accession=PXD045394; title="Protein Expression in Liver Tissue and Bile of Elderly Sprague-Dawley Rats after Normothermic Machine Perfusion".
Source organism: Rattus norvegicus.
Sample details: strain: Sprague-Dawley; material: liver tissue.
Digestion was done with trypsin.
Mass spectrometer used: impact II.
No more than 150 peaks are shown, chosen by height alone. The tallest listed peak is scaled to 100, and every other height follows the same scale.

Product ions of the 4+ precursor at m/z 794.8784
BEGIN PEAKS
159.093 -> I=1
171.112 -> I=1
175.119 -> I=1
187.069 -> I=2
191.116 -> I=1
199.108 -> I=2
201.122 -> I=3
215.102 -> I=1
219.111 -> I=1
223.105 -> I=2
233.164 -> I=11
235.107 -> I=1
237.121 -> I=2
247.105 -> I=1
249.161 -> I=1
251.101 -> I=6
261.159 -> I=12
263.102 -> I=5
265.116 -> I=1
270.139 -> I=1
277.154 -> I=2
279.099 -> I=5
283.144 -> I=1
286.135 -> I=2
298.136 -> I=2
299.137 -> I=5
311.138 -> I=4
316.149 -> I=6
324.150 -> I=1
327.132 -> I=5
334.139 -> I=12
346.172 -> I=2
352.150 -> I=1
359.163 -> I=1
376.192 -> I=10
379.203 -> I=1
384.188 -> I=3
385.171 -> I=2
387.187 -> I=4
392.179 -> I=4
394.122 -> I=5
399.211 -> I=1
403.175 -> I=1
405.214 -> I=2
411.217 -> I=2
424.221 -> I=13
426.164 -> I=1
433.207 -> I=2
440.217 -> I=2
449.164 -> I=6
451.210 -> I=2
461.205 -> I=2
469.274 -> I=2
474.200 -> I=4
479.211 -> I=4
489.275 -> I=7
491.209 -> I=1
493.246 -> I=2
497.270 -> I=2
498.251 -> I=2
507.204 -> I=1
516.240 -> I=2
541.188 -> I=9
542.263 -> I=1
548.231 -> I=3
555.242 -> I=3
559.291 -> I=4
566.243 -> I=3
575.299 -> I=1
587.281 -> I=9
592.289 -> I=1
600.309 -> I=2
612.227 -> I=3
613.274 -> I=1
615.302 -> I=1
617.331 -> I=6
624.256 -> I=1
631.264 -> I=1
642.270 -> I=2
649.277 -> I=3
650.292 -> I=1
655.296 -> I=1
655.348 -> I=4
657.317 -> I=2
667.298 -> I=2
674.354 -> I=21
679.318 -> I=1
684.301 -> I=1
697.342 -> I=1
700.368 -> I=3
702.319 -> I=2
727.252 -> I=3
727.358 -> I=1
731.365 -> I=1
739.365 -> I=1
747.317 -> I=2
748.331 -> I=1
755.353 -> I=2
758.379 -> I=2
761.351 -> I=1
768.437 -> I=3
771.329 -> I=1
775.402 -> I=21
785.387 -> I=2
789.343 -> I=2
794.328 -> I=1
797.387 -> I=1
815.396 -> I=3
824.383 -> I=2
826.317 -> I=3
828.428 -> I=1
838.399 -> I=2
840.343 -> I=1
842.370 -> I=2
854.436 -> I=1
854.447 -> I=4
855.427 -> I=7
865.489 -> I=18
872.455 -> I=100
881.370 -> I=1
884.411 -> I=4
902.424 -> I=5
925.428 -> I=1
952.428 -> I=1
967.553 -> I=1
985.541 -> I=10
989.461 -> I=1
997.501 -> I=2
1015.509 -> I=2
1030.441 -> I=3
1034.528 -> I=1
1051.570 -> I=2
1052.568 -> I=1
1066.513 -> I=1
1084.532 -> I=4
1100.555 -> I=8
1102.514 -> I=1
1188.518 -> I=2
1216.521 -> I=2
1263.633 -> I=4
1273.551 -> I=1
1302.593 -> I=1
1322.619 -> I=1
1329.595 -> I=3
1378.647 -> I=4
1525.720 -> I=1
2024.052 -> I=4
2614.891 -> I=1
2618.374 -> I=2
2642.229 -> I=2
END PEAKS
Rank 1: IFYYIDSLSYTVDAFDYDLPTGQISNR 0.99
Monoisotopic mass: 3175.5026 Da | Error: -5.7 ppm | Explained intensity: 72% | Cleavages seen: 19 of 26 | Order not shown by the fragments: I1-F2, S9-A14, S25-N26
Annotation: y1 = 175.119; y3 = 376.192; y4 = 489.275; y5 = 617.331; y6 = 674.354; y7 = 775.402; y8 = 872.455; y9 = 985.541; y10 = 1100.555; y11 = 1263.633; y12 = 1378.647; y13 = 1525.720; b2 = 261.159; b3 = 424.221; b4 = 587.281; b5 = 700.368; b6 = 815.396; b7 = 902.424; b8 = 1015.509; y3-NH3 = 359.163; y5-NH3 = 600.309; y7-NH3 = 758.379; y7-H2O²⁺ = 379.203; y8-H2O = 854.447; y8-NH3 = 855.427; b6-H2O = 797.387; b7-H2O = 884.411; b8-H2O = 997.501; b9-H2O = 1084.532; a2 = 233.164; a4 = 559.291; PT-CO internal = 171.112; DA internal = 187.069; AF-CO internal = 191.116; PT internal = 199.108; SL internal = 201.122; VD internal = 215.102; AF internal = 219.111; SY-CO internal = 223.105; FD-CO internal = 235.107; YT-CO internal = 237.121; YT-H2O internal = 247.105; YI-CO internal = 249.161; SY internal = 251.101; FD internal = 263.102; YT internal = 265.116; YI internal = 277.154; FY-CO internal = 283.144; IDS-H2O internal = 298.136; YY-CO internal = 299.137; FY internal = 311.138; IDS internal = 316.149; YY internal = 327.132; DAF internal = 334.139; SYT internal = 352.150; PTGQ internal = 384.188; TVDA internal = 387.187; YID internal = 392.179; DYD internal = 394.122; FDY internal = 426.164; VDAF internal = 433.207; YYI internal = 440.217; DAFD internal = 449.164; FYY internal = 474.200; YIDS internal = 479.211; PTGQI internal = 497.270; DYDL internal = 507.204; FDYD internal = 541.188; YYID internal = 555.242
Further peaks fit a co-eluting peptide: GFNYHQGPEWLWPIGYFLR, charge 3, m/z 794.05; its peaks: y5 = 655.348; b6 = 747.317; y6 = 768.437; y7 = 865.489; y8 = 1051.570; b11 = 1329.595